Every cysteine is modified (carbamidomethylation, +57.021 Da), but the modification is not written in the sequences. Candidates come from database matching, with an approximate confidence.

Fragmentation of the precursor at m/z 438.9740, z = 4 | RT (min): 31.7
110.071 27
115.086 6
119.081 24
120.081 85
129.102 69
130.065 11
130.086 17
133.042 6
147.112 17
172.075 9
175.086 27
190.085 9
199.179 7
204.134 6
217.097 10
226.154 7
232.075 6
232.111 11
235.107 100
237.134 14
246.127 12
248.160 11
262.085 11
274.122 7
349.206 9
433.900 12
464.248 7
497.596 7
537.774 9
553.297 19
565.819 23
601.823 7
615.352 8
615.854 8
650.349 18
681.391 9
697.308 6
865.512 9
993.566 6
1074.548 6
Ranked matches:
1) DFTCVHQALKGFTTK (99%)
PTMs: only the fixed ones
Chemical formula: C78H121N21O23S
Theoretical neutral mass: 1751.8665 Da
Mass error: +0.2 ppm
Matched intensity: 68%
Bond coverage: 10 of 14
Precursor neutral mass: 1751.867 Da
Peak identities: 110.071 (imm(H)) | 120.081 (imm(F)) | 129.102 (y1-H2O) | 130.086 (y1-NH3) | 133.042 (imm(C(cam))) | 147.112 (y1) | 235.107 (a2) | 237.134 (internal VH) | 248.160 (y2) | 262.085 (internal TC) | 349.206 (y3) | 497.596 (y13+++) | 553.297 (y5) | 565.819 (y10++) | 615.352 (y11++) | 615.854 (y11++ isotope) | 681.391 (y6) | 865.512 (y8) | 993.566 (y9)

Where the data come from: The sample originates from Homo sapiens. The sample: material: urine; clinical group: healthy; extract: protein fraction (ultrafiltration retentate, digested); fraction: fraction 7-9; method: LC-MS/MS, Q Exactive. The method of fragmentation was HCD.